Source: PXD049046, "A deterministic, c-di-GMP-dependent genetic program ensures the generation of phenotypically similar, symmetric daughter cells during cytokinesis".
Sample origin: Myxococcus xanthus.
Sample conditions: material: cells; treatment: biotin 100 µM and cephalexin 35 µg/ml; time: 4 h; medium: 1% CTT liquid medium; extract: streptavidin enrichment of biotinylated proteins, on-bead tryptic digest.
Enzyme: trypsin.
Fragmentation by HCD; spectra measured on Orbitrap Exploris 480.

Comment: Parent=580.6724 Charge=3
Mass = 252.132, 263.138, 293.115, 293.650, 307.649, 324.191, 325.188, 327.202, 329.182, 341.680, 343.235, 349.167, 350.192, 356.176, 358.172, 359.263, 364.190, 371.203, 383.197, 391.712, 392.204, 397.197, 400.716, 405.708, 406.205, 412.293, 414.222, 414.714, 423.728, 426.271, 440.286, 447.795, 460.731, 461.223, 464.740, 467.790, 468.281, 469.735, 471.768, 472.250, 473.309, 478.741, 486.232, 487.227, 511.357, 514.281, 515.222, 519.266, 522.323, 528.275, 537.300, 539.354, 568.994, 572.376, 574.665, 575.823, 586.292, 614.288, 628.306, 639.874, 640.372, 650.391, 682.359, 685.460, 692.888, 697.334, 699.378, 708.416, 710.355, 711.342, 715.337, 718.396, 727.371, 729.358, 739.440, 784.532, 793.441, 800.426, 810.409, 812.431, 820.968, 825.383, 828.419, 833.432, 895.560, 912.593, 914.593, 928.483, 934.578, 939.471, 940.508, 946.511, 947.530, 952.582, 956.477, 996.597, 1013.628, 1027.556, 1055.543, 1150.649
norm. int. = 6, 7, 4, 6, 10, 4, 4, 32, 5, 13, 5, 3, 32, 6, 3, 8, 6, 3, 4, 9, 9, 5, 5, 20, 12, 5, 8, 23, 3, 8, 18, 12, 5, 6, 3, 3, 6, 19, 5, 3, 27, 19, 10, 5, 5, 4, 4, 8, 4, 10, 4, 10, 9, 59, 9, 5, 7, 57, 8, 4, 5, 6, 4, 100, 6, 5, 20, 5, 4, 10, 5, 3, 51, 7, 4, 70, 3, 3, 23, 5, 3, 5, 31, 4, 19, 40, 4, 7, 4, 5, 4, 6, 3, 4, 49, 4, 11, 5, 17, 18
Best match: VDRDQLTQVLVNLVK, very high, 99%
PTMs: none
Calculated mass: 1738.9941 Da
Error: +0.7 ppm
Cleavages seen: 11 of 14
Protein match: Signal transduction histidine-protein kinase/phosphatase MprB (MXAN_5184, Q1D1Y6)
Protein's organism: Myxococcus xanthus
Observed mass: 1738.995 Da
Stretches of unproven order: D2-R3, L13-K15
Peak annotations: 359.26 y3, 473.31 y4, 572.38 y5, 685.46 y6, 343.24 y6(2+), 784.53 y7, 912.59 y8, 1013.63 y9, 820.97 y14(2+), 371.20 b3, 486.23 b4, 614.29 b5, 307.65 b5(2+), 727.37 b6, 364.19 b6(2+), 828.42 b7, 414.71 b7(2+), 956.48 b8, 478.74 b8(2+), 1055.54 b9, 528.28 b9(2+), 895.56 y8-NH3, 996.60 y9-NH3, 710.36 b6-NH3, 810.41 b7-H2O, 405.71 b7-H2O(2+), 406.21 b7-NH3(2+), 469.74 b8-H2O(2+), 519.27 b9-H2O(2+), 575.82 b10-H2O(2+), 682.36 b12-H2O(2+), 586.29 a5, 699.38 a6, 800.43 a7, 928.48 a8, 1027.56 a9, 574.67 precursor-H2O(3+), 327.20 internal LVN, 329.18 internal TQV, 426.27 internal VLVN, 440.29 internal QVLV, 515.22 internal DRDQ